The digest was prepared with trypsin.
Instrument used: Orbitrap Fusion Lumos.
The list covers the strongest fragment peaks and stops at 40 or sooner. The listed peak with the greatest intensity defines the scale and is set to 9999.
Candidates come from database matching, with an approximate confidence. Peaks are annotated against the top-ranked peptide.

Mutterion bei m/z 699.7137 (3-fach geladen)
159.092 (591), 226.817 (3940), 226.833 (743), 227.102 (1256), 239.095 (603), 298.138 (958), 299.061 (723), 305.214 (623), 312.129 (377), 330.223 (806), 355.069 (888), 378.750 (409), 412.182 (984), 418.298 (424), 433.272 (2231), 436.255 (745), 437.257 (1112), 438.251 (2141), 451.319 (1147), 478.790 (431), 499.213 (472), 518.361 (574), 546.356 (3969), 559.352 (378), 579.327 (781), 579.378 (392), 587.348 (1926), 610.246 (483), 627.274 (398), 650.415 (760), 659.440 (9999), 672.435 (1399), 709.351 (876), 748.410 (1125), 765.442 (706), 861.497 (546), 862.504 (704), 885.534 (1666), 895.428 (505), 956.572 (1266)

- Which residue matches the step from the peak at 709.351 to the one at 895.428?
  Between the peaks lies a gap of 186.077, matching tryptophan (W), for which the residue mass is 186.079.

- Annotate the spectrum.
  imm(W) 159.092
cleaved tag 305.214
b1 433.272
y1 451.319
y2 579.378
y3 650.415
b3 709.351
y4-NH3 748.410
y4 765.442
y5-NH3 861.497
b4 895.428

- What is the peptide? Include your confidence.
  [TMTpro]-QEM[Oxidation]WINPLDAQK[TMTpro], probability 0.99

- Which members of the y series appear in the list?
  y1, y2, y3 and y4.

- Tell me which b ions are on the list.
  b1, b3 and b4.